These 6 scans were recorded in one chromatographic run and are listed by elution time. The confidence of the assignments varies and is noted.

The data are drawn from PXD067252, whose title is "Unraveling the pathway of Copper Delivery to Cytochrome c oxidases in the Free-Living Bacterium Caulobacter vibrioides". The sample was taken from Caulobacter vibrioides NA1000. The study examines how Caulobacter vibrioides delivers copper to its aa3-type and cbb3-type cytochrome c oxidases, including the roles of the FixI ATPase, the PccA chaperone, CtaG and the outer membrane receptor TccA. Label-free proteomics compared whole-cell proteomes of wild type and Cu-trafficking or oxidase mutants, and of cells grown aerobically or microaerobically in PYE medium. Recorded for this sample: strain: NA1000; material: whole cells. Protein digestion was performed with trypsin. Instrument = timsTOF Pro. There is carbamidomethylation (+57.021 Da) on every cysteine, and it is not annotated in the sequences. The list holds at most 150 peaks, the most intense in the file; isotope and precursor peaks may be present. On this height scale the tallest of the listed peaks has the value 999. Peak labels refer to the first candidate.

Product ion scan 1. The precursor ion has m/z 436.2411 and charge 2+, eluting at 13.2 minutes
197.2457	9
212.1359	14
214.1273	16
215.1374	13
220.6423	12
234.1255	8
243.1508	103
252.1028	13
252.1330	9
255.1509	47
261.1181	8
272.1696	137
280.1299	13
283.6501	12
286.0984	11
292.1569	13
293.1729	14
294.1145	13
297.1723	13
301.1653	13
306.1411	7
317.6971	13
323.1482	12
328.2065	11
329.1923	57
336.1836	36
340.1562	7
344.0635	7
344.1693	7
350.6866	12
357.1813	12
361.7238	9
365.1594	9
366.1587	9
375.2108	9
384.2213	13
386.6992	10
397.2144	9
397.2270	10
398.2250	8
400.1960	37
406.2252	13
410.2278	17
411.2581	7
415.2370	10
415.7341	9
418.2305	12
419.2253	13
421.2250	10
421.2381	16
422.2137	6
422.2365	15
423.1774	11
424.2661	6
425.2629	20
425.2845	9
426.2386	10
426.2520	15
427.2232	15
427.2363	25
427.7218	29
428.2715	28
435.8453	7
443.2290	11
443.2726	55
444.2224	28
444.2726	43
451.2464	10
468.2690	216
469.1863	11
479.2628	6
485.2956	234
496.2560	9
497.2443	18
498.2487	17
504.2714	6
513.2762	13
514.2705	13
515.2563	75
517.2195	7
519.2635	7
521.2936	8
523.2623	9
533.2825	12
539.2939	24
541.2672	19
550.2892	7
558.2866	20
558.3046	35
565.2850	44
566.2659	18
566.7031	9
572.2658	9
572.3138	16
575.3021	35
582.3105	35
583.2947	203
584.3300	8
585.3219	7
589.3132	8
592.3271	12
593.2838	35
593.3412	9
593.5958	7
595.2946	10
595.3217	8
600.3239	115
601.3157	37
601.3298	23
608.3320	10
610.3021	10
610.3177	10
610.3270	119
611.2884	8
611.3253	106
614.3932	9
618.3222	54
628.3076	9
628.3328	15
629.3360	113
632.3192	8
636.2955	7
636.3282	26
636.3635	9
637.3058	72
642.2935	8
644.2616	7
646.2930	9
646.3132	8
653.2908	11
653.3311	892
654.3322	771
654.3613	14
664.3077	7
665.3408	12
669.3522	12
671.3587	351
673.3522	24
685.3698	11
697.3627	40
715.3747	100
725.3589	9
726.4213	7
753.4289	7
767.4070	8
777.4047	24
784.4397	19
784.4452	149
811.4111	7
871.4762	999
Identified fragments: -
Sequence: not identified

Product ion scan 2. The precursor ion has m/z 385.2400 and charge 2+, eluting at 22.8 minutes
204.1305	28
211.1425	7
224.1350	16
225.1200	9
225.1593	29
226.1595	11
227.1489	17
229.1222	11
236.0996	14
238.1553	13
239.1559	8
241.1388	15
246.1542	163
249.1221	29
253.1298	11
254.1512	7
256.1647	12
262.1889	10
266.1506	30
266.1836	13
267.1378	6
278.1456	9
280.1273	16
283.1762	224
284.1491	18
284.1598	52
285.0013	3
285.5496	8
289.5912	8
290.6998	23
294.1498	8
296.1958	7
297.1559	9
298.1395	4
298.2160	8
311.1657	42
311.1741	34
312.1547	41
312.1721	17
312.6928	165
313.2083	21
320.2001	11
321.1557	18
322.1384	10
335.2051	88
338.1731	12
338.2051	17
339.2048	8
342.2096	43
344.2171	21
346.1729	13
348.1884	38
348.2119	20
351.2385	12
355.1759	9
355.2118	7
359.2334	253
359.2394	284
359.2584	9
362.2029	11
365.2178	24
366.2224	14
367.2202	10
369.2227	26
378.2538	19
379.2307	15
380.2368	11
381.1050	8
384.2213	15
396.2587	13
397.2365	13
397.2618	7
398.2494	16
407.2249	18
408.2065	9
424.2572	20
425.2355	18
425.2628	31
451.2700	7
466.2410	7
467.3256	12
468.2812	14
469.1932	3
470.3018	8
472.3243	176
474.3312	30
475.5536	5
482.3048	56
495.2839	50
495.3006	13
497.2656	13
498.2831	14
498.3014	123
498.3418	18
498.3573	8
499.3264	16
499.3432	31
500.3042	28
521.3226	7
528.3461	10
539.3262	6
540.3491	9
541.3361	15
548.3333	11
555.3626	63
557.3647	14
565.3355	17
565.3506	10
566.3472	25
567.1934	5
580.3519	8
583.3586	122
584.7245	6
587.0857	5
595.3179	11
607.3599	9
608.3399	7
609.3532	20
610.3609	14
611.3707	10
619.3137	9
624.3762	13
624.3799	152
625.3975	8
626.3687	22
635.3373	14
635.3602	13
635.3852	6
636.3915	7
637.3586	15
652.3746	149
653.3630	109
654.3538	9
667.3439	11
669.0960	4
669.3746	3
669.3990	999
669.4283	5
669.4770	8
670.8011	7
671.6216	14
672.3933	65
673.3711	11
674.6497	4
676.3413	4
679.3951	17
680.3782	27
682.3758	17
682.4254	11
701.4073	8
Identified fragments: -
Sequence: no confident match

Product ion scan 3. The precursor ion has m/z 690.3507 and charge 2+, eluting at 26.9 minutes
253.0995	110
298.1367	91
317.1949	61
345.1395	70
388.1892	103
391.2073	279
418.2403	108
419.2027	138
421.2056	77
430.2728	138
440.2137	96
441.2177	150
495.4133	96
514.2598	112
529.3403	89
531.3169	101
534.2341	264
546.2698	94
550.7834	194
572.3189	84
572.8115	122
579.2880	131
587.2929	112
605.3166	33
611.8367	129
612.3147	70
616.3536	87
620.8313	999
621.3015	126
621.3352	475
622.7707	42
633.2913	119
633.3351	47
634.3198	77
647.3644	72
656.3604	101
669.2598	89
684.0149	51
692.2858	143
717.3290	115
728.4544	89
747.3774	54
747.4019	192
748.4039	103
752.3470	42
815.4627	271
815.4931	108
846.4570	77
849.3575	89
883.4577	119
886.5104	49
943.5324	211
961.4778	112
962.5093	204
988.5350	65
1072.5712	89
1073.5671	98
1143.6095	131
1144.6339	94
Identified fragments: -
Sequence: no peptide assigned

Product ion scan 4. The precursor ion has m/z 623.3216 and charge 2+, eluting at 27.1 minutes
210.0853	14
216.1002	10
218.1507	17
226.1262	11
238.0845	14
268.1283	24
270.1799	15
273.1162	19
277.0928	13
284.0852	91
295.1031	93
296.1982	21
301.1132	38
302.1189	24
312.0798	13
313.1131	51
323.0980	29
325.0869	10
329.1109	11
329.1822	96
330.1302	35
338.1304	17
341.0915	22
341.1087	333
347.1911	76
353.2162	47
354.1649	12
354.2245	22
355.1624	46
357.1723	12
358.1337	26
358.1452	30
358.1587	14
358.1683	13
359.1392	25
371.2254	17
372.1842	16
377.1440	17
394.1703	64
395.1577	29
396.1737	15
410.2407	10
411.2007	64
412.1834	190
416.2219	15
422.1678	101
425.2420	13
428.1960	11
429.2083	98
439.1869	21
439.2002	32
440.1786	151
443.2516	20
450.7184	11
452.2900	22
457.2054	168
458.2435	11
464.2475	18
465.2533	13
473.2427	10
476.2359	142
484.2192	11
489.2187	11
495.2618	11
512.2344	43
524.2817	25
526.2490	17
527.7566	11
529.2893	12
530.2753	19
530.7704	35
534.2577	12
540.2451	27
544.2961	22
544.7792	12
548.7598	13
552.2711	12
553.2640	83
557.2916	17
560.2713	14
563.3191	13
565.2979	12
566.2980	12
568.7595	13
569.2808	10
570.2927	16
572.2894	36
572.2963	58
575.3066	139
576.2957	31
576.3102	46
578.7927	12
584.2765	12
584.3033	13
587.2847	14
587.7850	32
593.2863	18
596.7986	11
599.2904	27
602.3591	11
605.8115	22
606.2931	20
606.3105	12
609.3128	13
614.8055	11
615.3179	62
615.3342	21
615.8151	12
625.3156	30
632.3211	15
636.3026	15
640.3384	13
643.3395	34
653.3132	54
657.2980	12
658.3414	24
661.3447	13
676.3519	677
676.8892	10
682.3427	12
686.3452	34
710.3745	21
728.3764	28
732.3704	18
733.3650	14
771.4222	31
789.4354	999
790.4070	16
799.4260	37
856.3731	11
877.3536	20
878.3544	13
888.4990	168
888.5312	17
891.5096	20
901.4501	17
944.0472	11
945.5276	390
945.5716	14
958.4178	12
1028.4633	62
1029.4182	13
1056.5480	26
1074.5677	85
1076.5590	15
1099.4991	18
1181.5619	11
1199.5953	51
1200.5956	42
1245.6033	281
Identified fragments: -
Sequence: no peptide assigned

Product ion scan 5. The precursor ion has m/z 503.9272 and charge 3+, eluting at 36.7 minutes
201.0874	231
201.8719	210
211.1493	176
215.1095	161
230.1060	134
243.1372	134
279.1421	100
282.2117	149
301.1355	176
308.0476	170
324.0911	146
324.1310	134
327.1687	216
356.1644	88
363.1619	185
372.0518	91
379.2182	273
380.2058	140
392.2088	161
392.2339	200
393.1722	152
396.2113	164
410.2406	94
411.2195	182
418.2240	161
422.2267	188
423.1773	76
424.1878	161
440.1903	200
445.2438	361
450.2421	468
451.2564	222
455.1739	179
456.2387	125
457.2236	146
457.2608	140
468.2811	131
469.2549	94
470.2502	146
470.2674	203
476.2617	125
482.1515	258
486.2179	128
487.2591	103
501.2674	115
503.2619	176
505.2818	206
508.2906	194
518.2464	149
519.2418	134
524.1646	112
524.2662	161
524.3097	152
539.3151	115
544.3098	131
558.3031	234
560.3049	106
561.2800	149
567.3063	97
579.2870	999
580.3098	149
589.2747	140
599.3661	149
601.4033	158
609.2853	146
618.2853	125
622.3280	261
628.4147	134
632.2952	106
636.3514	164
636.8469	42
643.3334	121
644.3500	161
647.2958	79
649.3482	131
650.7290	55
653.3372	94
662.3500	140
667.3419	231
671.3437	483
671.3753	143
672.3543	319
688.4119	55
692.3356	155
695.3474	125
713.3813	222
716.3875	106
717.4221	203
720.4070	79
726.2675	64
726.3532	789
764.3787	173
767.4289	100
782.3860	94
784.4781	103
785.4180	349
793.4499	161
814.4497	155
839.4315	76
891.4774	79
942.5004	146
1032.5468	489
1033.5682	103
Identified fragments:
y_2-NH3: 215.1095
b_3-NH3: 327.1687
y_7-H2O++: 411.2195
b_4: 445.2438
y_4: 450.2421
internal-ELFE: 519.2418
y_9-H2O++: 524.2662
y_5-H2O: 561.2800
y_5: 579.2870
b_6-H2O: 653.3372
b_6: 671.3437
y_6: 726.3532
y_7: 839.4315
Sequence: SQKTPELFEAFGR
Estimated probability: 0.85

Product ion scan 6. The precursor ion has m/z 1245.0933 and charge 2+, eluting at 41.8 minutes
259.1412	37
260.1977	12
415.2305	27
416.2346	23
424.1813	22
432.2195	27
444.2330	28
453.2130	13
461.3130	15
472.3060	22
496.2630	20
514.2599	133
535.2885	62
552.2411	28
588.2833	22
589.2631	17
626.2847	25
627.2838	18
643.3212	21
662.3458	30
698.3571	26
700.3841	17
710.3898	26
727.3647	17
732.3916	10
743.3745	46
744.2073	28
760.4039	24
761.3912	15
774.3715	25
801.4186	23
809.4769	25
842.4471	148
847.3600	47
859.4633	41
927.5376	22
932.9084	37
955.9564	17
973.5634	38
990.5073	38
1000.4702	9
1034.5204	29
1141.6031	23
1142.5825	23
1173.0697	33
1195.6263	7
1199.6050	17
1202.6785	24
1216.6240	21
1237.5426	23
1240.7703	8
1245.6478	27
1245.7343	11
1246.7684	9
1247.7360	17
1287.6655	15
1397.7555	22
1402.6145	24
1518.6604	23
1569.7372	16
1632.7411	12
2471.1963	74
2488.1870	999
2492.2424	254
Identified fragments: -
Sequence: no reliable match